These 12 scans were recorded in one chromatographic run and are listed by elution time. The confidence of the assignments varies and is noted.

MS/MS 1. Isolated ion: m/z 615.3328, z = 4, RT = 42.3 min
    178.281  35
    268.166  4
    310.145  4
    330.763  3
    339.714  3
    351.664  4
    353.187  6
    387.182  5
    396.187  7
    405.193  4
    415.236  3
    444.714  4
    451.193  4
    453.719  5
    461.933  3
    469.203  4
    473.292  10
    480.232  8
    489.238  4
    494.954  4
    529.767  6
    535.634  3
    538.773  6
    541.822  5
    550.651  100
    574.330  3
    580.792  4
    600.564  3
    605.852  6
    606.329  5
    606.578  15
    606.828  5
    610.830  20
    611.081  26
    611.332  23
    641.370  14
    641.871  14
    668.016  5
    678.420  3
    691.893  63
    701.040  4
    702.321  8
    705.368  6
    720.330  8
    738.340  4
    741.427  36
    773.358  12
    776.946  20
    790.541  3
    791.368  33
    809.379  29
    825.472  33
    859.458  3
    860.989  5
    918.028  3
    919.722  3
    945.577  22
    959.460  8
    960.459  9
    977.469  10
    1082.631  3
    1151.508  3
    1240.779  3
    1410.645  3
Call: ETTHPATAPAVTAQHPGIFILSAK (prob. 90%)
Calculated mass: 2457.3016 Da | Error: +0.2 ppm | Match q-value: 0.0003
Ions assigned: {"y6": 678.420, "y6++": 339.714, "y9": 945.577, "y9++": 473.292, "y10": 1082.631, "y10++": 541.822, "y11++": 605.852, "y12++": 641.370, "y13++": 691.893, "y14++": 741.427, "y15++": 776.946, "y16++": 825.472, "y16+++": 550.651, "y17++": 860.989, "y17+++": 574.330, "b4": 469.203, "b7": 738.340, "b8": 809.379, "b8++": 405.193, "b9++": 453.719, "b10": 977.469, "b10++": 489.238, "b11++": 538.773, "b4-H2O": 451.193, "b6-H2O++": 310.145, "b7-H2O": 720.330, "b8-H2O": 791.368, "b8-H2O++": 396.187, "b9-H2O++": 444.714, "b10-H2O": 959.460, "b10-H2O++": 480.232, "b11-H2O++": 529.767, "prec-H2O++++": 610.830, "prec-NH3++++": 611.081, "int(PAV)": 268.166, "int(PGIF)": 415.236, "prec-NH3++++ M+1": 611.332, "y12++ M+1": 641.871, "b10-H2O M+1": 960.459}

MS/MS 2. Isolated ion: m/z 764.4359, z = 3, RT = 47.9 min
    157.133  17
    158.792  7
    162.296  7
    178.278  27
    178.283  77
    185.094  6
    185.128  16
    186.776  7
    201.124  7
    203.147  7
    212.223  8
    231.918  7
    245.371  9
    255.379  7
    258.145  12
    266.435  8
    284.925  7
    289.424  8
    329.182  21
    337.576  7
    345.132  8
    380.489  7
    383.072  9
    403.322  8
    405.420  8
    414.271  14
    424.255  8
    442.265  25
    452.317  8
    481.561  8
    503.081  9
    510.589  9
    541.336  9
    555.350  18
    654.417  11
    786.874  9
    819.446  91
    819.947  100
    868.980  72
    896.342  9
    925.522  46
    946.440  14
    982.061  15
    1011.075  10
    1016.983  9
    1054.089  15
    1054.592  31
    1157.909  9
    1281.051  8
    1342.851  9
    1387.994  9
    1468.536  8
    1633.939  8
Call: ALSGLIVPTEGSITIKGEQLHK (prob. 60%)
Ions assigned: {"y15++": 819.446, "y16++": 868.980, "y17++": 925.522, "y18++": 982.061, "y20++": 1054.089, "b2": 185.128, "b4": 329.182, "b5": 442.265, "b6": 555.350, "b7": 654.417, "b5-H2O": 424.255, "a2": 157.133, "a5": 414.271, "int(LSG)": 258.145, "y15++ M+1": 819.947, "y20++ M+1": 1054.592}

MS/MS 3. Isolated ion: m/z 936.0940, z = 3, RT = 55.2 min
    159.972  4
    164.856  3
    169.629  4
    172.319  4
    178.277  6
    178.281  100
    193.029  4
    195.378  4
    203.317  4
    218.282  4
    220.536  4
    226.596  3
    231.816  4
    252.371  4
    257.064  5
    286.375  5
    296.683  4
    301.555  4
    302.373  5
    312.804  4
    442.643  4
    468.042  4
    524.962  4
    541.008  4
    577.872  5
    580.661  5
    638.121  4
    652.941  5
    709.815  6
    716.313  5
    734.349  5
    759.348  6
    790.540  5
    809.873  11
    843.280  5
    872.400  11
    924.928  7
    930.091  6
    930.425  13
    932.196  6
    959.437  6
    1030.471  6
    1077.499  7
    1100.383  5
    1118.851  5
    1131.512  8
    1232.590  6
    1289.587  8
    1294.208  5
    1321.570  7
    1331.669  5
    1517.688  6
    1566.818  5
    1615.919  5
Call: HFSSPYSGTIEDPVTGTASGVMGAYM[Oxidation]K (prob. 45%); else HFSSPYSGTIEDPVTGTASGVM[Oxidation]GAYMK (prob. 45%)
Localization is not certain.
Ions assigned, assuming the first: {"y6": 716.313, "y8": 872.400, "y9": 959.437, "y10": 1030.471, "y11": 1131.512, "y13": 1289.587, "b10": 1077.499, "b12": 1321.570, "b13++": 709.815, "b14": 1517.688, "b14++": 759.348, "b15++": 809.873, "y15-H2O++": 734.349, "prec-H2O+++": 930.091, "prec-NH3+++": 930.425}

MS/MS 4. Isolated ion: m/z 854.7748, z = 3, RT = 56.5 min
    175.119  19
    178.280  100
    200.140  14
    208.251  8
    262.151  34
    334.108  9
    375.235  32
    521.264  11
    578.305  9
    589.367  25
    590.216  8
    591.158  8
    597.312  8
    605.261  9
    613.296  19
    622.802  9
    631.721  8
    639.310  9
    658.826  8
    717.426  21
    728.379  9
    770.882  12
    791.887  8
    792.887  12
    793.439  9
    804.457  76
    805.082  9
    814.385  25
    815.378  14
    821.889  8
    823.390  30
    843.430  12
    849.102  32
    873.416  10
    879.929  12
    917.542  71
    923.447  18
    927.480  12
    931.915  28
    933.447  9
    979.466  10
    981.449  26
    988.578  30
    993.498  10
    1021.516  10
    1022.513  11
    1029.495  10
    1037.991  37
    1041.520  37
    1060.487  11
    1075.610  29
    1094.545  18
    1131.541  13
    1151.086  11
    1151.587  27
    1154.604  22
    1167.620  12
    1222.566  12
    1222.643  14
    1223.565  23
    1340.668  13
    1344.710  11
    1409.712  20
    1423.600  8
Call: ALQKEDELNIGEM[Oxidation]SALSQTILSR (prob. 99%)
Calculated mass: 2561.3007 Da | Error: +0.7 ppm | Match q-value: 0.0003
Ions assigned: {"y1": 175.119, "y2": 262.151, "y3": 375.235, "y5": 589.367, "y6": 717.426, "y7": 804.457, "y8": 917.542, "y9": 988.578, "y10": 1075.610, "y11": 1222.643, "b8": 927.480, "b9": 1041.520, "b9++": 521.264, "b10": 1154.604, "b12": 1340.668, "b15++": 823.390, "b16++": 879.929, "b17++": 923.447, "b19++": 1037.991, "b20++": 1094.545, "b21++": 1151.086, "y13-CH4SO": 1344.710, "b11-H2O++": 597.312, "b19-NH3++": 1029.495, "prec-NH3+++": 849.102, "int(GEM[Oxidation])": 334.108, "b21++ M+1": 1151.587}

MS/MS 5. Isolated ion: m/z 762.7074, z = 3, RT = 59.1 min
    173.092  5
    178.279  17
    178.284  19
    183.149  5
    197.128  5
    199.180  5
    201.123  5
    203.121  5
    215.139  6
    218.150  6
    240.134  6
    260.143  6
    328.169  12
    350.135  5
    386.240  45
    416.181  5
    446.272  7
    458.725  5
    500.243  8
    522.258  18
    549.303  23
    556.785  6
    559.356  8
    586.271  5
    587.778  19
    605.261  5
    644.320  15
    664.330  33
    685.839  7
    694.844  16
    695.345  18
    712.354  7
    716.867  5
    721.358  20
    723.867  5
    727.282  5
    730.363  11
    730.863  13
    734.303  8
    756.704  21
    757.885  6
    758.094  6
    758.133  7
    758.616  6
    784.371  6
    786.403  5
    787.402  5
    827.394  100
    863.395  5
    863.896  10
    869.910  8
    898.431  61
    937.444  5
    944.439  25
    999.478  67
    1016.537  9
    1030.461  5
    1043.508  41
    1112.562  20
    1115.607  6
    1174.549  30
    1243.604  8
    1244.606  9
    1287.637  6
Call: MKESEEPIVMLTAYDYPAAK (prob. 99%)
Calculated mass: 2285.0960 Da | Error: +1.9 ppm | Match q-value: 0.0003
Ions assigned: {"y2": 218.150, "y4": 386.240, "y5": 549.303, "y6": 664.330, "y7": 827.394, "y8": 898.431, "y9": 999.478, "y9++": 500.243, "y10": 1112.562, "y10++": 556.785, "y11": 1243.604, "b2": 260.143, "b5": 605.261, "b6": 734.303, "b7++": 416.181, "b8": 944.439, "b9": 1043.508, "b9++": 522.258, "b10": 1174.549, "b10++": 587.778, "b11": 1287.637, "b11++": 644.320, "b12++": 694.844, "b13++": 730.363, "y2-NH3": 201.123, "b12-H2O++": 685.839, "b13-H2O++": 721.358, "prec-H2O+++": 756.704, "int(TA)": 173.092, "int(LT-H2O)": 197.128, "int(LT)": 215.139, "int(PAA)": 240.134, "int(AYD)": 350.135, "b12++ M+1": 695.345, "b13++ M+1": 730.863, "y11 M+1": 1244.606}

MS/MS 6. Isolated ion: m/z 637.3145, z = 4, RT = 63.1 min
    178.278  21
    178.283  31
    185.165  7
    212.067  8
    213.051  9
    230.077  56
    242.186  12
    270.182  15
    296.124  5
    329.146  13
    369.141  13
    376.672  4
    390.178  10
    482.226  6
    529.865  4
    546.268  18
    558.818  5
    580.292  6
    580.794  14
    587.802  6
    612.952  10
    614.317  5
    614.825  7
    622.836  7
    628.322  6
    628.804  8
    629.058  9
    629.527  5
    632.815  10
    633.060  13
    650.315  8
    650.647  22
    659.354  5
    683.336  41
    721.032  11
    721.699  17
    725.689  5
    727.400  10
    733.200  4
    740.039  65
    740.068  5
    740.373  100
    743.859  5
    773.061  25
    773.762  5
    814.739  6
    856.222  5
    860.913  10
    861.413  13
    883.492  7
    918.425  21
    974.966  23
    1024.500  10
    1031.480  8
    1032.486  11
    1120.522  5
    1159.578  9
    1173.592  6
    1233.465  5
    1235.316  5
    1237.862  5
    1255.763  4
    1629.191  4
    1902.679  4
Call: DNVGLVLDSFHFHAM[Oxidation]GSNIESLK (prob. 90%)
Calculated mass: 2545.2271 Da | Error: +0.7 ppm | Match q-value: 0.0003
Ions assigned: {"y13++": 743.859, "y15++": 860.913, "y16++": 918.425, "y17++": 974.966, "y17+++": 650.315, "y18++": 1024.500, "y18+++": 683.336, "y19+++": 721.032, "y20+++": 740.039, "y21+++": 773.061, "b2": 230.077, "b3": 329.146, "y2-H2O": 242.186, "b2-H2O": 212.067, "b2-NH3": 213.051, "b4-NH3": 369.141, "b5-NH3": 482.226, "prec-H2O++++": 632.815, "prec-NH3++++": 633.060, "int(VGL)": 270.182, "y20+++ M+1": 740.373, "y15++ M+1": 861.413}

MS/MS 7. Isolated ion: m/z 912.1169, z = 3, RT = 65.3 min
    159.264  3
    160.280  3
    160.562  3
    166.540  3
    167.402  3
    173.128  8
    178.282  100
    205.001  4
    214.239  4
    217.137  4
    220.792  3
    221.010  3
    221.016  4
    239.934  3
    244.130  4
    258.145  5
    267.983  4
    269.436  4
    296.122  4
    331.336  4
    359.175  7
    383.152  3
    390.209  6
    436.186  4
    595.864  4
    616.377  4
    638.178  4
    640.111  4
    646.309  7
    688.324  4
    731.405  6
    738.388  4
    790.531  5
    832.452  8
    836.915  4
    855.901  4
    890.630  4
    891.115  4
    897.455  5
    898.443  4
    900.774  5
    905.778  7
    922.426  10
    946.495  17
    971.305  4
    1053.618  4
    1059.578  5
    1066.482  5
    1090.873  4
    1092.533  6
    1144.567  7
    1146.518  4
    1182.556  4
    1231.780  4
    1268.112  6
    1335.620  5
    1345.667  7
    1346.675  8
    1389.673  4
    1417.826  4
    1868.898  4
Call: LMNIEKDDAIM[Oxidation]VGDNLNTDILGASR (prob. 85%)
Calculated mass: 2733.3313 Da | Error: -0.9 ppm | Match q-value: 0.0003
Ions assigned: {"y4": 390.209, "y6": 616.377, "y7": 731.405, "y8": 832.452, "y9": 946.495, "y10": 1059.578, "y13": 1345.667, "b3": 359.175, "b12": 1389.673, "a2": 217.137, "y13 M+1": 1346.675}

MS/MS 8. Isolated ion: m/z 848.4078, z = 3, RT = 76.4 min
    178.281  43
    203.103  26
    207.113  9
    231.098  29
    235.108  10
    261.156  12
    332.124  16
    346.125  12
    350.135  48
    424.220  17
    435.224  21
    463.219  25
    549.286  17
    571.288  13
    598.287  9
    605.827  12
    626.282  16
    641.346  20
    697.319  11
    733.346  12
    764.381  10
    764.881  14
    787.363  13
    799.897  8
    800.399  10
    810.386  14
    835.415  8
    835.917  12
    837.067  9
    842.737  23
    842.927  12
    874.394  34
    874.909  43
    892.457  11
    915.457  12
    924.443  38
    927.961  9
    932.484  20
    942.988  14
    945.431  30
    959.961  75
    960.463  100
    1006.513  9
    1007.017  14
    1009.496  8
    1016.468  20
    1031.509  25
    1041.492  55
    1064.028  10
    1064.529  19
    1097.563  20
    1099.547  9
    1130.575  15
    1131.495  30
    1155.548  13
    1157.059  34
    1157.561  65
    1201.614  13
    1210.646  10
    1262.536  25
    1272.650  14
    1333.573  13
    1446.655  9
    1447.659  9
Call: TEDADQTVAVLEEYKDALEFEK (prob. 60%)
Ions assigned: {"y17++": 1006.513, "y18++": 1064.028, "y19++": 1099.547, "y20++": 1157.059, "b2": 231.098, "b3": 346.125, "a2": 203.103, "prec-NH3+++": 842.737, "y17++ M+1": 1007.017, "y18++ M+1": 1064.529, "y20++ M+1": 1157.561}

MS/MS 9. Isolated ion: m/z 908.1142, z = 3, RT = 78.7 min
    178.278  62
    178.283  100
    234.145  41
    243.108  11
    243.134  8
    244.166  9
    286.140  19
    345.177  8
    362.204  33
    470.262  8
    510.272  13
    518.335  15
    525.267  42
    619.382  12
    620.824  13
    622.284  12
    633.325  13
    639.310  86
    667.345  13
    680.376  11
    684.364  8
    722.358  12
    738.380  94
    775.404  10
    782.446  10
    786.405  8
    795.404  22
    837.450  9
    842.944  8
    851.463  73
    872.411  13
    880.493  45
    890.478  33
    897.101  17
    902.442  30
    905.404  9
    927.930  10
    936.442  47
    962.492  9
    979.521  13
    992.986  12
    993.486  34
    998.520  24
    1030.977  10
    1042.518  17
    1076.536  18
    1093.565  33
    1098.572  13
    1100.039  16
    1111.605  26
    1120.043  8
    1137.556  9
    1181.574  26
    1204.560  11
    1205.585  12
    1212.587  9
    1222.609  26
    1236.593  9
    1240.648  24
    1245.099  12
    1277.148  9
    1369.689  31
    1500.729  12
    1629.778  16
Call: KLYITYSELEEMENQLVNYQSK (prob. 99%)
Calculated mass: 2721.3207 Da | Error: +0.0 ppm | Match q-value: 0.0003
Ions assigned: {"y2": 234.145, "y3": 362.204, "y4": 525.267, "y5": 639.310, "y6": 738.380, "y7": 851.463, "y8": 979.521, "y9": 1093.565, "y10": 1222.609, "b4": 518.335, "b5": 619.382, "b6": 782.446, "b8": 998.520, "b9": 1111.605, "b10": 1240.648, "b10++": 620.824, "b11": 1369.689, "b12": 1500.729, "b13": 1629.778, "b14++": 872.411, "b15++": 936.442, "b16++": 992.986, "b17++": 1042.518, "b20++": 1245.099, "y3-NH3": 345.177, "y5-NH3": 622.284, "y8-NH3": 962.492, "y9-NH3": 1076.536, "y10-NH3": 1205.585, "b15-NH3++": 927.930, "b20-NH3++": 1236.593, "prec-NH3+++": 902.442, "int(NQ)": 243.108, "int(EL)": 243.134}

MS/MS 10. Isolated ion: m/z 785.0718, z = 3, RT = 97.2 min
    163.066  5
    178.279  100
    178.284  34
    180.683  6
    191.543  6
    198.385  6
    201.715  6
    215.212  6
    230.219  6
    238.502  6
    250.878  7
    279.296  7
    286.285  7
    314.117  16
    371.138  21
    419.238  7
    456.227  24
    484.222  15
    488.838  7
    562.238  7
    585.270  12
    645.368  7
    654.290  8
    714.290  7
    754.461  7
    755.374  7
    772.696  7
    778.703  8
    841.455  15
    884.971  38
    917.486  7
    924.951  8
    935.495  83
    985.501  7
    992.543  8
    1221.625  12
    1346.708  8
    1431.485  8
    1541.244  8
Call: [Gln->pyro-Glu]-QMAGITSPLLHPNDFDFVVIR (prob. 90%)
Calculated mass: 2352.1936 Da | Error: -0.0 ppm | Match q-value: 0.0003
Ions assigned: {"y10": 1221.625, "y14++": 841.455, "y15++": 884.971, "y16++": 935.495, "b3": 314.117, "b4": 371.138, "b5": 484.222, "b6": 585.270, "b7-H2O": 654.290, "a5": 456.227}

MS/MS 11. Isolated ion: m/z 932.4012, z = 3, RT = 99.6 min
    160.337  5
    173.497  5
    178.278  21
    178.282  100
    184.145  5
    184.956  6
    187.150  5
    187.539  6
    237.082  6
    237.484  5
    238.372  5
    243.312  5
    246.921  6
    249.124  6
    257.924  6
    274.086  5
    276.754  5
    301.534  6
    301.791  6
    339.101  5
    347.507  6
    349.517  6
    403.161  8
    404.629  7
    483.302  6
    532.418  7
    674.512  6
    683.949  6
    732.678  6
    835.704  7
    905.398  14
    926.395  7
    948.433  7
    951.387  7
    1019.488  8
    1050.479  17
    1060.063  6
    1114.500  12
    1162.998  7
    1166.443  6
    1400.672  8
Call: EYQM[Oxidation]EGFAM[Oxidation]FEHMIESIEDEVAK (prob. 50%); else EYQM[Oxidation]EGFAMFEHM[Oxidation]IESIEDEVAK (prob. 10%)
Localization is not certain.
Ions assigned, assuming the first: {"y9": 1019.488, "y12": 1400.672, "y19++": 1114.500, "b3-H2O": 403.161, "b19-H2O++": 1166.443, "prec-H2O+++": 926.395}

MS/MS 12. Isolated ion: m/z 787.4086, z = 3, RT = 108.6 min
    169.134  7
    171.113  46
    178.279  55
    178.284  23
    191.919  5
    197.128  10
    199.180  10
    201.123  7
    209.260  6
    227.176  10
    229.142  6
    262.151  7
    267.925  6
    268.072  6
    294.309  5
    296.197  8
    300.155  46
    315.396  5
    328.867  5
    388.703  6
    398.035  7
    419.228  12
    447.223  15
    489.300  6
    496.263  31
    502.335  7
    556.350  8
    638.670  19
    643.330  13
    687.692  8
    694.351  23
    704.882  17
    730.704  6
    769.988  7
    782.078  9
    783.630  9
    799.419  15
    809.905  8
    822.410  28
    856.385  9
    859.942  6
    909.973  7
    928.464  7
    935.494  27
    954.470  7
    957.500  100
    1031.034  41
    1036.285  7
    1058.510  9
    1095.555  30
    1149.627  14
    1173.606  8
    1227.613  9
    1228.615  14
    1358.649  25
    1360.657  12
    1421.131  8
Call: GLEFPVVFLMGLEEGVFPHSR (prob. 99%)
Calculated mass: 2359.2035 Da | Error: +0.2 ppm | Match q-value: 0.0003
Ions assigned: {"y2": 262.151, "y4": 496.263, "y5": 643.330, "y7": 799.419, "y8": 928.464, "y11": 1227.613, "y12": 1358.649, "y14++": 809.905, "y17++": 957.500, "y18++": 1031.034, "y18+++": 687.692, "y19++": 1095.555, "y19+++": 730.704, "b2": 171.113, "b3": 300.155, "b4": 447.223, "a4": 419.228, "int(PV-CO)": 169.134, "int(PV)": 197.128, "int(PVV)": 296.197, "int(PVVFL)": 556.350}

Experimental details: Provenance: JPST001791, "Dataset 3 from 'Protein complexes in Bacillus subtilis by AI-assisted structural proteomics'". Organism: Bacillus subtilis subsp. subtilis str. 168. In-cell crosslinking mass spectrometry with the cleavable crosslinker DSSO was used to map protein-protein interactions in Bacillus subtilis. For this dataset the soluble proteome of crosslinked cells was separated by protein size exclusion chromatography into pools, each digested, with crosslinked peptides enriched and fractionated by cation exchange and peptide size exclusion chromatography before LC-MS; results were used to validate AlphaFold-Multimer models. The sample: strain: 168; material: cells, soluble proteome; treatment: in-cell crosslinking with DSSO; extract: crosslinked peptides enriched by cation exchange and size exclusion chromatography. Proteins were subjected to digestion with trypsin. Instrument: Orbitrap Fusion Lumos.